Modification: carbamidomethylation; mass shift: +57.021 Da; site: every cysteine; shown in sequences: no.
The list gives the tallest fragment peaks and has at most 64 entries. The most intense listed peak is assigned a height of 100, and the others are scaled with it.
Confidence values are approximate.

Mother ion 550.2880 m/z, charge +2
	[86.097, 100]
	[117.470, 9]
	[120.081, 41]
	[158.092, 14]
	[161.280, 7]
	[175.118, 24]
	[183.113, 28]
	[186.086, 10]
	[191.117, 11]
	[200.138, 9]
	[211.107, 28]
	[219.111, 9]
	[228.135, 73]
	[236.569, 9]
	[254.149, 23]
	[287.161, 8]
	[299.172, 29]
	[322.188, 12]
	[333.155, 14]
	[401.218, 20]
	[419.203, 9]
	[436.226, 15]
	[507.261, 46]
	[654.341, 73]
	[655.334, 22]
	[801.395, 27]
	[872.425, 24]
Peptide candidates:
1) LNAFFANFR | confident, 99%
PTMs: none
Calculated mass: 1098.5611 Da
Precursor mass error: +0.3 ppm
Matched intensity: 82%
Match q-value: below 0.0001
From protein: Signal recognition particle receptor FtsY (ftsY, A0A0H2ZPS0)
Position in protein: 139-147
Measured neutral mass: 1098.561 Da
Annotated peaks:
- immonium L/I, 86.097
- immonium F, 120.081
- y1-NH3, 158.092
- y1, 175.118
- internal-NA, 186.086
- internal-AF-CO, 191.117
- a2, 200.138
- b2-NH3, 211.107
- internal-AF, 219.111
- b2, 228.135
- b3, 299.172
- y2, 322.188
- internal-NAF, 333.155
- y3-NH3, 419.203
- y3, 436.226
- y4, 507.261
- y5, 654.341
- y6, 801.395
- y7, 872.425

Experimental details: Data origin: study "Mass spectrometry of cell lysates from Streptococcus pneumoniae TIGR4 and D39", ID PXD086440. Organisms in this study: Streptococcus pneumoniae TIGR4 and Streptococcus pneumoniae D39. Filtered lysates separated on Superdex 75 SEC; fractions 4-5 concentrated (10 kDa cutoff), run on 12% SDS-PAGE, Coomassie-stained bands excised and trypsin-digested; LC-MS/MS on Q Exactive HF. The peptides come from proteins digested with trypsin. The peptides were measured on Q Exactive HF.